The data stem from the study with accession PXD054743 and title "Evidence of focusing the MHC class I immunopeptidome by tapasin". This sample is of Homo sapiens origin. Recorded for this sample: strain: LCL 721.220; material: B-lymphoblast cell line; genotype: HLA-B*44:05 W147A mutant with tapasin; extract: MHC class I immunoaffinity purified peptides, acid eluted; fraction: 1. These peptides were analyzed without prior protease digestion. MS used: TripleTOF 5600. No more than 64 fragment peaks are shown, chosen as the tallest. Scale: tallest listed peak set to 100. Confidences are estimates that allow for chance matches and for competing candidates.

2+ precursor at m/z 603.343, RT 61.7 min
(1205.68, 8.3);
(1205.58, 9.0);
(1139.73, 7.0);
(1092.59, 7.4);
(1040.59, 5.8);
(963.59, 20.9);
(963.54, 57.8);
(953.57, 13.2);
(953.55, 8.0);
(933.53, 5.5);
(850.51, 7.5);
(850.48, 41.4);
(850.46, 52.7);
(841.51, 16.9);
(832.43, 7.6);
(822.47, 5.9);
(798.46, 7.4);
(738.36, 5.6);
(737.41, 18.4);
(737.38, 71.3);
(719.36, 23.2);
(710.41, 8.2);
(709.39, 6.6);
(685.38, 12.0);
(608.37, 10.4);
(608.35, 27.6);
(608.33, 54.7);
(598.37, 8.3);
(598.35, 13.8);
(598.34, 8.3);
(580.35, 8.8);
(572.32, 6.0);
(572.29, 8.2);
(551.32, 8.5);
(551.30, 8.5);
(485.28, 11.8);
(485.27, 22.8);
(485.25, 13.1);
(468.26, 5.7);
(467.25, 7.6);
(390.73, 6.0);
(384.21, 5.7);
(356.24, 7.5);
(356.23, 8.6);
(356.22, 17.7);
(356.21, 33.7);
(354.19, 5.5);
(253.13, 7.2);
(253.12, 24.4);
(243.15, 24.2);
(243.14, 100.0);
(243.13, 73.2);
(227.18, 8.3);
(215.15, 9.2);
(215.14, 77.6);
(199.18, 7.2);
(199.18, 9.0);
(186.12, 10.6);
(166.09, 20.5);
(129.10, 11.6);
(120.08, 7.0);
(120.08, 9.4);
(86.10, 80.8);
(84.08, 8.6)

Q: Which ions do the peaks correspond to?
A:
mz,ion
86.10,L/I immonium
120.08,F immonium
166.09,y1+
186.12,internal-GK
199.18,internal-IL-CO
215.14,a2+
227.18,internal-IL
243.14,b2+
253.12,y2+
356.22,b3+
551.32,y5+
598.34,b5+
608.35,y6+
737.38,y7+
822.47,b8-H2O+
850.46,y8+
953.57,b9+
963.54,y9+
1040.59,b10+
1092.59,y10+
1205.68,precursor+

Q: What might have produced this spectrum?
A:
* LEILEGKGLSF [secure]

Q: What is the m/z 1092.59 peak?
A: Ion y10+ is the peak at m/z 1092.59: the last 10 residues (EILEGKGLSF), charge 1+.

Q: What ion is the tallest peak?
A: The identity of the m/z 243.14 peak is b2+: the first 2 residues (LE), charge 1+.

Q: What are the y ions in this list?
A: y1, y2, y5, y6, y7, y8, y9 and y10.

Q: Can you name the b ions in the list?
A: b2, b3, b5, b9 and b10.